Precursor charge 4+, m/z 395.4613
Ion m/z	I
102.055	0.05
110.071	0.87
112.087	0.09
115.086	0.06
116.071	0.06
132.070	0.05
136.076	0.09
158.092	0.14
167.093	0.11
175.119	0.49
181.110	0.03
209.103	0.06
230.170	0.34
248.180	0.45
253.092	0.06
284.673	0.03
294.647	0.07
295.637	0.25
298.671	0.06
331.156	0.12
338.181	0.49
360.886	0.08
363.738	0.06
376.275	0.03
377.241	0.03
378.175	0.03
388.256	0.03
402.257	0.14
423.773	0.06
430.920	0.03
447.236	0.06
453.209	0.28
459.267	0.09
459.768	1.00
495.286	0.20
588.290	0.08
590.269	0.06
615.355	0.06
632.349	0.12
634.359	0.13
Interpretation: [TMT6plex]-SK[TMT6plex]EDAHDYR
ID confidence: 0.99
Formula: C62[13C]8H109N17[15N]2O22 | Mass error: -2.7 ppm | Bonds covered: 6 of 8 | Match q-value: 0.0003 | Protein match: Aspartyl/glutamyl-tRNA(Asn/Gln) amidotransferase subunit B (gatB, A0A5P6NAG8) | Location: 276-284 | Organism: Qipengyuania flava | Measured neutral mass: 1577.816 Da | Order not fixed by the main ion series: S1-E3
Explained peaks: {"102.055": "imm. E", "110.071": "imm. H", "112.087": "imm. R-NH3", "136.076": "imm. Y", "158.092": "y1-NH3", "175.119": "y1", "181.110": "int. AH-CO", "209.103": "int. AH", "230.170": "whole tag", "253.092": "int. HD", "295.637": "y4 2+", "331.156": "y5 2+", "338.181": "y2", "402.257": "b3 2+", "453.209": "y3", "459.768": "b4 2+", "495.286": "b5 2+", "590.269": "y4"}

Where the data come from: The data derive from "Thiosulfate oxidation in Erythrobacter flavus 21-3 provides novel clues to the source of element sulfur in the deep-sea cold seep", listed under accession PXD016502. The sample comes from Qipengyuania flava. Recorded for this sample: strain: 21-3; genome: CP032228; material: cells; genotype: wild type; medium: 2216E marine broth in artificial seawater. Cleaved with trypsin. Recorded with HCD fragmentation (instrument: Q Exactive Plus).